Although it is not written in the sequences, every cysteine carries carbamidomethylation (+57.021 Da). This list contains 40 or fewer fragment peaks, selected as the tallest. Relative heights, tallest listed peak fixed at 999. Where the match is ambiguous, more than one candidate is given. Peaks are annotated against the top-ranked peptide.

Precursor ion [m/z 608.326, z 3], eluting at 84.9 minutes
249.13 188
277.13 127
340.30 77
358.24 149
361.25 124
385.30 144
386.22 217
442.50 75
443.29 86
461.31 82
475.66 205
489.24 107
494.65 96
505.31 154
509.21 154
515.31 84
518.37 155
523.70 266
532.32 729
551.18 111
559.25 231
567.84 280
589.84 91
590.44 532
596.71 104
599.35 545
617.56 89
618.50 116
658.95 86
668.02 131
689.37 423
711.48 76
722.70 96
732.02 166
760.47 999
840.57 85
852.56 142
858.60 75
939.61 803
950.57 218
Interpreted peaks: y3 361.25 | b9^2 475.66 | y4 489.24 | y9^2 494.65 | b10^2 532.32 | b11^2 567.84 | y5 590.44 | b12^2 617.56 | b13-18^2 658.95 | b13^2 668.02 | y6 689.37 | b14^2 732.02 | y7 760.47 | b9 950.57
Proposed sequence: HPGFAVLNNIAVTQEGR
Reliability: very strong, 99%
Close rivals: none in contention
Monoisotopic mass: 1821.9486 Da
Explained intensity: 49%
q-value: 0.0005
Taxon: Bacillus subtilis
Measured neutral mass: 1821.956 Da
Order not fixed by the main ion series: H1-N8, E15-R17

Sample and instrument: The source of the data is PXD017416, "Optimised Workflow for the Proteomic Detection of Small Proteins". The origin of the sample is Bacillus subtilis subsp. subtilis str. 168. Experimental condition: strain: 168 trp+; material: cells; extract: trypsin digest; method: LTQ Orbitrap Elite, CID. The protein sample was treated with trypsin for digestion. Dissociation method: CID. MS2 resolution: low (0.5 m/z tolerance).